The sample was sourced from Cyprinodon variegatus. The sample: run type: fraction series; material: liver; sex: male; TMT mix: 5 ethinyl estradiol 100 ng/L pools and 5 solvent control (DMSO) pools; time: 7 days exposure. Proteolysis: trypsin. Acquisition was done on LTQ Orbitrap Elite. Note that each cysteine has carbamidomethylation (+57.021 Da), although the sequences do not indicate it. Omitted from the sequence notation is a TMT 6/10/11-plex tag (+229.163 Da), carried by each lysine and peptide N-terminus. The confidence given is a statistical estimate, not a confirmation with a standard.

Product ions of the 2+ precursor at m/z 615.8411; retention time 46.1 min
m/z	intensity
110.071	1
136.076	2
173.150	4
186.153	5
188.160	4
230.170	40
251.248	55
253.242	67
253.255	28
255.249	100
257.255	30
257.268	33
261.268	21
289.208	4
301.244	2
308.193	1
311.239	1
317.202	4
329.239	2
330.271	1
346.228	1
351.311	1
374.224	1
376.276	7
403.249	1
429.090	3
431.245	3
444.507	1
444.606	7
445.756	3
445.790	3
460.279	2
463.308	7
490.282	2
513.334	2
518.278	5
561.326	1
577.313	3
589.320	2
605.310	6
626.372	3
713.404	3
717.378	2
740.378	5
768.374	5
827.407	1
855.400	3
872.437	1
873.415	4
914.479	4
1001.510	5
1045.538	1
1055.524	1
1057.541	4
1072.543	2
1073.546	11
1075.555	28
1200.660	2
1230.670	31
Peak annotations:
376.276	y1
463.308	y2
626.372	y3
713.404	y4
914.479	y7
317.202	b1
374.224	b2
431.245	b3
518.278	b4
605.310	b5
768.374	b6
855.400	b7
289.208	a1
346.228	a2
403.249	a3
490.282	a4
577.313	a5
740.378	a6
827.407	a7
1230.670	precursor
136.076	imm(Y)
230.170	tag ion
Candidate: SGGSSYSK - 0.90
Formula: C47[13C]8H89N11[15N]2O18; Mass error: +1.5 ppm; Matched intensity: 24%; Bonds covered: 7 of 7; Protein match: Protein disulfide-isomerase A6 (A0A3Q2C8E9); Residues: 143-150; Protein's organism: Cyprinodon variegatus; Neutral mass: 1229.668 Da